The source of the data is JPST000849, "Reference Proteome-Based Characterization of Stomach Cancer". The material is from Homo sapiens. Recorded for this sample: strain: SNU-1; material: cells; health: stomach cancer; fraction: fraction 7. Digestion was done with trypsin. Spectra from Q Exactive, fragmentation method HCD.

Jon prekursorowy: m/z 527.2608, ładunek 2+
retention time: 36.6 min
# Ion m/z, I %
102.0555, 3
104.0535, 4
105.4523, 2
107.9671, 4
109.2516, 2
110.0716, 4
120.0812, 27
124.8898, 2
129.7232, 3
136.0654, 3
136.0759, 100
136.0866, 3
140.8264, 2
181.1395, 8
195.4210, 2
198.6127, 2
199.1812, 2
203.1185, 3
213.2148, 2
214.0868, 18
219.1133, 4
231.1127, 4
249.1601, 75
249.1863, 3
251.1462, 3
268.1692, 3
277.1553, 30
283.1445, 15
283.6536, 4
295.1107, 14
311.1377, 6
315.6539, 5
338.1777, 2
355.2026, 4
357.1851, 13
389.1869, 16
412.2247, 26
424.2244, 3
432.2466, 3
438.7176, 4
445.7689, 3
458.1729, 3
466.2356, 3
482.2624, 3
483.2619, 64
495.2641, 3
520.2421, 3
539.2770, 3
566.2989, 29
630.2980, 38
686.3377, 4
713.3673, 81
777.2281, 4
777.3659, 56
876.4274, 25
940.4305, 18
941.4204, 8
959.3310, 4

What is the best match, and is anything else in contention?
  IYFM[Oxidation]AGSSR[Label:13C(6)] (high, 99%)

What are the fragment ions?
104.0535 imm. M, 120.0812 imm. F, 136.0759 imm. Y, 181.1395 y1, 249.1601 a2, 251.1462 y2-NH3, 268.1692 y2, 277.1553 b2, 283.1445 int(YF-CO), 283.6536 y6-CH4SO(2+), 295.1107 int(FM[Oxidation]), 311.1377 int(YF), 315.6539 y6(2+), 338.1777 y3-NH3, 355.2026 y3, 357.1851 y7-CH4SO(2+), 389.1869 y7(2+), 412.2247 y4, 424.2244 b3, 458.1729 int(YFM[Oxidation]), 466.2356 y5-NH3, 483.2619 y5, 495.2641 precursor-CH4SO(2+), 566.2989 y6-CH4SO, 630.2980 y6, 713.3673 y7-CH4SO, 777.3659 y7, 876.4274 y8-CH4SO, 940.4305 y8

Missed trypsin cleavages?
None were missed.

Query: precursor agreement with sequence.
Using the theoretical m/z of 527.2601, one obtains an error of +1.3 ppm.